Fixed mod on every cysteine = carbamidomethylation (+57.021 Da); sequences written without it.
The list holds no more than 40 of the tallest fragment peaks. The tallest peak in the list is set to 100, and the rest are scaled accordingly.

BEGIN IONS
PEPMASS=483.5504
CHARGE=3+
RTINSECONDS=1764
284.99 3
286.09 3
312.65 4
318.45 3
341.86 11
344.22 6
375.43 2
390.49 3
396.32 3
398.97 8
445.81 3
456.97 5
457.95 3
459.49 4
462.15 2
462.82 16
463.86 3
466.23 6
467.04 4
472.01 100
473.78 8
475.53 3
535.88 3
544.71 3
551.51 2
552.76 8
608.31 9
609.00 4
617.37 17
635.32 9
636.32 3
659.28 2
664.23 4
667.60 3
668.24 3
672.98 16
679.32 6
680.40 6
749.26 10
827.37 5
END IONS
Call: NTEHSMNYQYR[Label:13C(6)] (confidence 99%)
Mods: a heavy SILAC label on R11; Error: +3.3 ppm; Matched intensity: 55%; Bond coverage: 5 of 10; From protein: Interleukin enhancer-binding factor 3 (Ilf3, Q9Z1X4); Protein positions: 888-898; Observed mass: 1447.629 Da
Annotation: y3 472.01; y9²⁺ or y4-H2O 617.37; b6-H2O²⁺ 341.86; y5 749.26; y4 635.32; y9-H2O²⁺ 608.31; y8²⁺ 552.76; y2 344.22; y4 M+1 636.32

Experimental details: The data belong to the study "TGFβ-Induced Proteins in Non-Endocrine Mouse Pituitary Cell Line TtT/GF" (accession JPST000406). The sample under study is from Mus musculus. Sample details: strain: TtT/GF; material: cultured cells; silac mix: vehicle (light) and SB431542 TGFβ receptor I inhibitor (heavy); fraction: fraction 13. Enzyme: trypsin. Run on LTQ Orbitrap. Fragment m/z values are accurate only to about 0.5.